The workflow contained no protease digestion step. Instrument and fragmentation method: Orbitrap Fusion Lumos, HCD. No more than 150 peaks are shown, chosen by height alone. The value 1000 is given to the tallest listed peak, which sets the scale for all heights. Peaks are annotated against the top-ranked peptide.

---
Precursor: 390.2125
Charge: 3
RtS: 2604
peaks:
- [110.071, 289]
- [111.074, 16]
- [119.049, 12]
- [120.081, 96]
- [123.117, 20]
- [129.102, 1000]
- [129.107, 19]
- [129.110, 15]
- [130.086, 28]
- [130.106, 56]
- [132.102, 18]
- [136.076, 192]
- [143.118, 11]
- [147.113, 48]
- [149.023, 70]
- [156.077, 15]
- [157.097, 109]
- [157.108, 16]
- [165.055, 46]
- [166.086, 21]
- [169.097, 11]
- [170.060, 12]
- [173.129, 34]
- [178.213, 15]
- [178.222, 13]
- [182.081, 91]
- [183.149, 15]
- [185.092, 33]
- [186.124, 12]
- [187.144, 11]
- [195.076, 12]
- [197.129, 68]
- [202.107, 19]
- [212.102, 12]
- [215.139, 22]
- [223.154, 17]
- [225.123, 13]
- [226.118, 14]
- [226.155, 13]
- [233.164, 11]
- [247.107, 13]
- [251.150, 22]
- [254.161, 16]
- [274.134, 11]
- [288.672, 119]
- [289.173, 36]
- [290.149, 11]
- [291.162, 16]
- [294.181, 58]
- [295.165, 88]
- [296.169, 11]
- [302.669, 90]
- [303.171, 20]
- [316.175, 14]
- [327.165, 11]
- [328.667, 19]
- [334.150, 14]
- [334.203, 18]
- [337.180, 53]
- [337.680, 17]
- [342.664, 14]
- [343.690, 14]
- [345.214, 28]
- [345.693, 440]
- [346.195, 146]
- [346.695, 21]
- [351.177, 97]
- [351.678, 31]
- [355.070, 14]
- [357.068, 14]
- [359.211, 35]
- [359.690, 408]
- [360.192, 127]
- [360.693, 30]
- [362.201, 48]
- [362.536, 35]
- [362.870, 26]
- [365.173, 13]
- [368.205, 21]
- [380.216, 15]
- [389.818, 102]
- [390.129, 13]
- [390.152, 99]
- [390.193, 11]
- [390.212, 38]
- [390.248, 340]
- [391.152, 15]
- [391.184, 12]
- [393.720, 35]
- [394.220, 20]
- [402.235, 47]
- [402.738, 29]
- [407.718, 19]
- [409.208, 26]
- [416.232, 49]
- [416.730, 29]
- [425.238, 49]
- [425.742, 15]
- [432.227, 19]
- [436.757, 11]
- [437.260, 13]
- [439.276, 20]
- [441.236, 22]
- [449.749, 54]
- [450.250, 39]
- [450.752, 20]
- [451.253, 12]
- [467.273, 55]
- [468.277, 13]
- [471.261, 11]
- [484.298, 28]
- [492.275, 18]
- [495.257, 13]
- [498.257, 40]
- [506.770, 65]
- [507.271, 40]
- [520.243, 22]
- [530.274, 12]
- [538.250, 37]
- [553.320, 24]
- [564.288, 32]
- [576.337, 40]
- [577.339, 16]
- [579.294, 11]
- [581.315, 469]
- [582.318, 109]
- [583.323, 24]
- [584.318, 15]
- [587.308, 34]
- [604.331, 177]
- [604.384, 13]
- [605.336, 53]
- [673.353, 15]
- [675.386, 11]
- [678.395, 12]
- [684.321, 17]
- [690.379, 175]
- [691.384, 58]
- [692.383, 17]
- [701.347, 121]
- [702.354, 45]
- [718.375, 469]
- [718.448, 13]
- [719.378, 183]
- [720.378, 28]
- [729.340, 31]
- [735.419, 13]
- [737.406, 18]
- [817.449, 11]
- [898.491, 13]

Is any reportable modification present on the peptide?
No, there is none to report.

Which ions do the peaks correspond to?
182.081 is y1, 295.165 is y2, 432.227 is y3, 898.491 is y7, 449.749 is y7(2+), 506.770 is y8(2+), 157.097 is b2, 737.406 is b7, 441.236 is y7-17(2+), 498.257 is y8-17(2+), 129.102 is a2, 390.212 is precursor(3+), 351.177 is int. VNH, 368.205 is int. NPR, 467.273 is int. VNPR, 604.331 is int. PRVNH, 110.071 is imm. H, 136.076 is imm. Y, 111.074 is imm. H isotope, 296.169 is y2 isotope, 450.250 is y7(2+) isotope, 450.752 is y7(2+) 2nd isotope, 451.253 is y7(2+) 3rd isotope, 468.277 is int. VNPR isotope, 507.271 is y8(2+) isotope, 605.336 is int. PRVNH isotope

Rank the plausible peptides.
GVNPRVNHLY - very high

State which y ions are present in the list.
y1, y2, y3, y7 and y8.

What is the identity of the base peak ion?
What appears at m/z 129.102 is a2, namely the first 2 residues (GV), charge 1+, minus CO.

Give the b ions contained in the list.
b2 and b7.

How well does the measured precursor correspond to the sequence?
We calculate m/z 390.2122, so the error is +0.7 ppm.